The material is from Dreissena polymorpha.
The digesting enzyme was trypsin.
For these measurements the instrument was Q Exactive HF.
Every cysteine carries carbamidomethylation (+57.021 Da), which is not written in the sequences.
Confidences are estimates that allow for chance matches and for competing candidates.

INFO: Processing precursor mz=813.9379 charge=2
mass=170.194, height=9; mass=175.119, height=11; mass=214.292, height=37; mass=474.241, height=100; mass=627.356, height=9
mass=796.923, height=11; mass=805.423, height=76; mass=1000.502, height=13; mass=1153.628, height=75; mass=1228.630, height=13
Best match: NKRVEIIANDQGNR
Confidence: fairly confident
Could also be: none
Calculated monoisotopic mass: 1625.8598 Da
Error: +0.9 ppm
Share of listed intensity explained: 80%
Bonds covered: 4 of 13
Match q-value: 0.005
Protein match: Uncharacterized protein (DPMN_156142, A0A9D4FP92)
Residues: 108-121
Organism: Dreissena polymorpha
Interpreted peaks:
- 175.12: y1
- 474.24: y4
- 627.36: b5
- 805.42: parent-NH3(2+)
- 1153.63: b10
- 1228.63: y11